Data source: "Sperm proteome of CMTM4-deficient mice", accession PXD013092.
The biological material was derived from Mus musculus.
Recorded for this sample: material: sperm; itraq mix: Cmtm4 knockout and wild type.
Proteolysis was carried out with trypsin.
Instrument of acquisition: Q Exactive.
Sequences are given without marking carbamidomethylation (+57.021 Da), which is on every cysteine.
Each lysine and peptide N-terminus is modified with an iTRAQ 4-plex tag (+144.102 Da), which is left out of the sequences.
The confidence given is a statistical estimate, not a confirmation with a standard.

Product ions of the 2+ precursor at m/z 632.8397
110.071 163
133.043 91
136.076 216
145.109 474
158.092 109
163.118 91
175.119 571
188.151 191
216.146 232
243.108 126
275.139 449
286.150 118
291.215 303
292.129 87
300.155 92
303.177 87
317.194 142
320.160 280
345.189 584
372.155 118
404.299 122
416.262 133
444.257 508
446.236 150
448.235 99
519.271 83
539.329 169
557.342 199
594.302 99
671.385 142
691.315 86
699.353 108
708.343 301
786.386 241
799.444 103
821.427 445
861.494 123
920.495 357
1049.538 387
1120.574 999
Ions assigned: 175.119 y1; 303.177 y2; 594.302 y4; 708.343 y5; 821.427 y6; 920.495 y7; 1049.538 y8; 216.146 b1; 345.189 b2; 444.257 b3; 557.342 b4; 671.385 b5; 799.444 b6; 158.092 y1-NH3; 286.150 y2-NH3; 691.315 y5-NH3; 539.329 b4-H2O; 188.151 a1; 317.194 a2; 416.262 a3; 243.108 int NQ; 292.129 int QY; 136.076 imm Y; 145.109 cleaved tag
Proposed sequence: AEVLNQYQR
Confidence in the match: near certain
Modified residues: only the fixed ones
Calculated monoisotopic mass: 1263.6693 Da
Precursor error: -3.5 ppm
Explained intensity: 63%
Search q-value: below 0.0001
Protein: Spectrin alpha chain, erythrocytic 1 (Spta1, P08032)
Residues: 28-36
Precursor neutral mass: 1263.665 Da
Stretches of unproven order: none